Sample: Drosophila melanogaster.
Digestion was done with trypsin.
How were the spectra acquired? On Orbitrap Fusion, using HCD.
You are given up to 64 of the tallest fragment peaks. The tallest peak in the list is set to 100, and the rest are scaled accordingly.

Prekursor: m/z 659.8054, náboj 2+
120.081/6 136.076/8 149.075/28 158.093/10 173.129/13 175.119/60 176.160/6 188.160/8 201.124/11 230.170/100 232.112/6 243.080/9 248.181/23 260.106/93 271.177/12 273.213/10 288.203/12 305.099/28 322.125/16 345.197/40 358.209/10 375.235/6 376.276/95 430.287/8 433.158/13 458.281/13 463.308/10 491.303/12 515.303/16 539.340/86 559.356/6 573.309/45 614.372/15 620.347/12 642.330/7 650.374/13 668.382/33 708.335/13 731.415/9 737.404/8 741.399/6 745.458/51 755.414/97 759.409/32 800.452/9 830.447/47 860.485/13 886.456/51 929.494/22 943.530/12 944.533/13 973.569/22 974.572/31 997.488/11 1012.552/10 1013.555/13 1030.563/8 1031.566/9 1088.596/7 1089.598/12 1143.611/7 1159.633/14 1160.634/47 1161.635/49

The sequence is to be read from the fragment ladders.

For the precursor at m/z 659.8054 in charge state 2+, the neutral mass is 1317.596 Da.

y series (read from the C-terminus; start 19.018, water plus a proton):
y1 376.276: +357.258 = K(+229.16)
y2 539.340: +163.064 = Y
y3 668.382: +129.042 = E
y4 755.414: +87.032 = S
y5 886.456: +131.042 = M
Intact peptide (MH+) less the final y ion: 432.15 = an unread stretch

b ladder from the N-terminus, baseline proton = 1.007:
b(n) 305.099: +304.092 = an unread stretch
b(n) 433.158: +128.059 = Q

What the steps support is <304.092>QMSEYK[+229.1629]; they leave the rest open.

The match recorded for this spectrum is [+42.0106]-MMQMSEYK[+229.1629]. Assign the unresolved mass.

Gap 304.092 -> [+42.0106]-MM (304.092)
Peptide mass: 1317.597 Da (calculated).

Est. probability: 0.99
Matched peaks: 230.170 whole tag, 755.414 y(4), 376.276 y(1), 539.340 y(2), 886.456 y(5), 668.382 y(3), 305.099 b(2), 650.374 y(3)-H2O, 433.158 b(3), 997.488 y(6)-NH3, 136.076 imm. Y, 737.404 y(4)-H2O